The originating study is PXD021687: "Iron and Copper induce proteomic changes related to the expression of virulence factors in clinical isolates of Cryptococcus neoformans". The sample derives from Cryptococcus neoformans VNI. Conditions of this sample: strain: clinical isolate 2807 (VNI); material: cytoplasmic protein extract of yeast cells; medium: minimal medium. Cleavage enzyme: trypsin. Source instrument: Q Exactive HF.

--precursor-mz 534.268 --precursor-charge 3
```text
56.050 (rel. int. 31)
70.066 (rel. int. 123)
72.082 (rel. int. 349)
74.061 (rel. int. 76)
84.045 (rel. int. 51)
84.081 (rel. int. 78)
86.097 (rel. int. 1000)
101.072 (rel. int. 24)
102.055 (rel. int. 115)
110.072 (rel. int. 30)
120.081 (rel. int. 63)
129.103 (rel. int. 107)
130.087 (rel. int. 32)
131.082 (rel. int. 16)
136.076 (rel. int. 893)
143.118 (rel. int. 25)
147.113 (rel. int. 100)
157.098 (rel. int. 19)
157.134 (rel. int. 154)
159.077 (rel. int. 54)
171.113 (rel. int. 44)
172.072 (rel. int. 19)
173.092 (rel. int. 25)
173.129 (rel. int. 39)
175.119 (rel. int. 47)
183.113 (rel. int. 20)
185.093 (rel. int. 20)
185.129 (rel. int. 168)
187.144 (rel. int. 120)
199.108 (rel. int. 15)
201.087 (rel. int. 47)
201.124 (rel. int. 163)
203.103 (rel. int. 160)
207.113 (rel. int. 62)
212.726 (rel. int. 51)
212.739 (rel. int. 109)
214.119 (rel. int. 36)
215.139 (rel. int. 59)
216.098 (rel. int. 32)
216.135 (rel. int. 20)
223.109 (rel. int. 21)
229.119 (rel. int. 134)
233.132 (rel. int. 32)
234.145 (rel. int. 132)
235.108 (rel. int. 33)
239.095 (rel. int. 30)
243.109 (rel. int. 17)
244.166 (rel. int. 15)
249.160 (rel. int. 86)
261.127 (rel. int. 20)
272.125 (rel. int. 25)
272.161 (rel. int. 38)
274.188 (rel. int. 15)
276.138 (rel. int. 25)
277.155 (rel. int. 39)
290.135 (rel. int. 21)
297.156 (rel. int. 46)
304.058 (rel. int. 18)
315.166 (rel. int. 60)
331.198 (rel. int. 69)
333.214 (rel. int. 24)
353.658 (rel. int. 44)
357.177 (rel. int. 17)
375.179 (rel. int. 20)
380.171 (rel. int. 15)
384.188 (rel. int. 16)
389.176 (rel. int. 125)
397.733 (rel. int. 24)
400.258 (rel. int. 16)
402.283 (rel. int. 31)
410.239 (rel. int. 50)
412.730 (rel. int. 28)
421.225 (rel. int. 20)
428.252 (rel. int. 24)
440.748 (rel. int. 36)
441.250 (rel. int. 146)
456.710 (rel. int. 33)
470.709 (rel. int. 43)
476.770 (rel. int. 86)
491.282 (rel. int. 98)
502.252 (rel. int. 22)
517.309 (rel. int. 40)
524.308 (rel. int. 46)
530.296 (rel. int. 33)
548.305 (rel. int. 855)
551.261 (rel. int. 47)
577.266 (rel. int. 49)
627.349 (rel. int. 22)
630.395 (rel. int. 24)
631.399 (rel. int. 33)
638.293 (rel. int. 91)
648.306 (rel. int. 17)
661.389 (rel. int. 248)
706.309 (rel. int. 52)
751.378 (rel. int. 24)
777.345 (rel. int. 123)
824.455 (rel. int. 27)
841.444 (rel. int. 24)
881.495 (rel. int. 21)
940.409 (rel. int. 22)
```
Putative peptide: M[Oxidation]KETAEAYLGGTVSK 0.99
Modified residues: oxidation on M1; Chemical formula: C68H113N17O25S; Monoisotopic mass: 1599.7814 Da; Matched intensity: 68%; Measured neutral mass: 1599.782 Da
Peak identities:
* 147.11 = y1
* 74.06 = y1++
* 234.15 = y2
* 333.21 = y3
* 491.28 = y5
* 548.31 = y6
* 661.39 = y7
* 331.20 = y7++
* 824.46 = y8
* 412.73 = y8++
* 276.14 = b2
* 577.27 = b5
* 706.31 = b6
* 353.66 = b6++
* 777.35 = b7
* 389.18 = b7++
* 940.41 = b8
* 470.71 = b8++
* 129.10 = y1-H2O
* 130.09 = y1-NH3
* 216.14 = y2-H2O
* 530.30 = y6-H2O
* 380.17 = b7-H2O++
* 131.08 = int. GT-CO
* 143.12 = int. LG-CO
* 159.08 = int. GT
* 171.11 = int. LG
* 173.09 = int. TA
* 173.13 = int. TV-CO
* 183.11 = int. TV-H2O
* 201.09 = int. AE
* 201.12 = int. TV
* 207.11 = int. AY-CO
* 216.10 = int. GGT
* 235.11 = int. AY
* 249.16 = int. YL-CO
* 272.13 = int. AEA
* 277.16 = int. YL
* 315.17 = int. GGTV
* 72.08 = Imm-V
* 84.05 = Imm-E-H2O
* 84.08 = Imm-K-NH3
* 86.10 = Imm-L/I
* 102.06 = Imm-E
* 136.08 = Imm-Y
Looks chimeric with: LASYLDKVR [z=2] - y1 175.12, b2 185.13, b3 272.16, y2 274.19, y3 402.28, y4 517.31, y5 630.40